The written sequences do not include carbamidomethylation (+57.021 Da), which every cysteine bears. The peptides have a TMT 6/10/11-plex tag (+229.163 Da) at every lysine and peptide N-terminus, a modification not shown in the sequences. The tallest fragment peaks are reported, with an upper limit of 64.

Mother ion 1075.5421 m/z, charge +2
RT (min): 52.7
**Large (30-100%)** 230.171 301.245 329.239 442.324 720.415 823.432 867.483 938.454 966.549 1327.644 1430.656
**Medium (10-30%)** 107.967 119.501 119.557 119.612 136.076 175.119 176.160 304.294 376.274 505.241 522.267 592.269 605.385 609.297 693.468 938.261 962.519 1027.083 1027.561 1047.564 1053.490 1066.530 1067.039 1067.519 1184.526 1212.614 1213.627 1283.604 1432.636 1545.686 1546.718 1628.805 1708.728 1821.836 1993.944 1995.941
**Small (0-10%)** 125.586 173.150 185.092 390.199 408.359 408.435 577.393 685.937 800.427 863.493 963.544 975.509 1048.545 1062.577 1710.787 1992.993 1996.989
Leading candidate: VLYDFVMDDTISPYSR - high
Molecular formula: C95[13C]4H149N20[15N]O30S
Calculated monoisotopic mass: 2149.0604 Da
Precursor error: +4.3 ppm
Matched intensity: 70%
Bonds covered: 12 of 15
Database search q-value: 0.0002
Species: Rattus norvegicus
Annotated peaks: 136.076: immonium Y, 175.119: y1, 185.092: internal SP, 230.171: cleaved tag, 301.245: a1, 329.239: b1, 442.324: b2, 505.241: y4-NH3, 522.267: y4, 577.393: a3, 592.269: y5-NH3, 605.385: b3, 609.297: y5, 720.415: b4, 823.432: y7, 867.483: b5, 938.454: y8, 966.549: b6, 1053.490: y9, 1066.530: precursor-H2O^2, 1067.039: precursor-H2O^2 M+1, 1184.526: y10, 1212.614: b8, 1213.627: b8 M+1, 1283.604: y11, 1327.644: b9, 1430.656: y12, 1545.686: y13, 1628.805: b12, 1821.836: y15

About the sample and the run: Sample species: Rattus norvegicus. Sample conditions: material: adenohypophysis; multiplexed conditions: negative control and GnRH (gonadorelin) treated. The protease here was trypsin. Fragment spectra were generated by HCD and measured on Q Exactive HF.